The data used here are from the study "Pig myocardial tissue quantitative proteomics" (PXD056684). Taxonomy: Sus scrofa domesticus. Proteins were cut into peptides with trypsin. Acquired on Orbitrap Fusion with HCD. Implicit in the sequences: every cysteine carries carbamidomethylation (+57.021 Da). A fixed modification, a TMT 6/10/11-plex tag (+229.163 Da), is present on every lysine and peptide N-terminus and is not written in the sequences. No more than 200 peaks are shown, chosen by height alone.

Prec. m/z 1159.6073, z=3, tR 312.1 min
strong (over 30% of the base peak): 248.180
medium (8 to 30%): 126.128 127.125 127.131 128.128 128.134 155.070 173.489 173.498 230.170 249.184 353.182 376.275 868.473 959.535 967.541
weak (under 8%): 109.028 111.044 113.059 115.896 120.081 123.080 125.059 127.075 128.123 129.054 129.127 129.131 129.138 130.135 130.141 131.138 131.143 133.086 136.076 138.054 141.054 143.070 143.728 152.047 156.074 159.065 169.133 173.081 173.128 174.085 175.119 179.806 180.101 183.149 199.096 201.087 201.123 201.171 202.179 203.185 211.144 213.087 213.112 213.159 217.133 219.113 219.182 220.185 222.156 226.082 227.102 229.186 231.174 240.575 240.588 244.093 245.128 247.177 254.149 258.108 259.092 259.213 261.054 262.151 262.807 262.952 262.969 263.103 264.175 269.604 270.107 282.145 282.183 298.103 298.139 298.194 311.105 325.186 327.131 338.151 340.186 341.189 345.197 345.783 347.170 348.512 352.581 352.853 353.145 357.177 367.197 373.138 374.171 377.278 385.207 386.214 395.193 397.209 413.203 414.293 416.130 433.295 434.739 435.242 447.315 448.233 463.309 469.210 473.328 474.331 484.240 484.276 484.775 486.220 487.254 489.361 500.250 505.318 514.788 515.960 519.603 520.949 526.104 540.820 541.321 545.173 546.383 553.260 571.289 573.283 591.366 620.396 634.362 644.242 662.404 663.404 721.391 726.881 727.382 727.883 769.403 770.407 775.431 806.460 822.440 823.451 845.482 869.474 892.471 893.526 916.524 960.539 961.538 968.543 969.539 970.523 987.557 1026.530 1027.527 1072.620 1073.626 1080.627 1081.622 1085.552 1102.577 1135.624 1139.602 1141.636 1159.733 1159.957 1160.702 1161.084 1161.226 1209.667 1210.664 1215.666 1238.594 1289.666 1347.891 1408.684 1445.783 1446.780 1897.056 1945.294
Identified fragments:
120.081  imm F
126.128  reporter ion
127.125  reporter ion
127.131  reporter ion
128.123  reporter ion
128.128  reporter ion
128.134  reporter ion
129.127  reporter ion
129.131  reporter ion
129.138  reporter ion
130.135  reporter ion
130.141  reporter ion
131.138  reporter ion
131.143  reporter ion
136.076  imm Y
230.170  tag ion
231.174  tag ion M+1
345.197  b1
376.275  y1
377.278  y1 M+1
463.309  y2
573.283  b3
591.366  y3
662.404  y4
663.404  y4 M+1
769.403  b5
770.407  b5 M+1
868.473  b6
869.474  b6 M+1
959.535  y7
960.539  y7 M+1
961.538  y7 M+2
967.541  b7
968.543  b7 M+1
969.539  b7 M+2
1072.620  y8
1073.626  y8 M+1
1080.627  b8
1081.622  b8 M+1
1209.667  b9
1210.664  b9 M+1
1445.783  y11
1446.780  y11 M+1
Peptide: DNNPVVVLENELM[+15.9949]YGVPFELPAEAQSK - fairly confident, 90%
Elemental formula: C150[13C]8H248N34[15N]2O49S
Monoisotopic mass: 3475.7951 Da
Precursor mass error: +1.4 ppm
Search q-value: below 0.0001
Species: Sus scrofa
Residues whose order the peaks leave open: P4-V5, N10-V16, P17-E19, P21-E23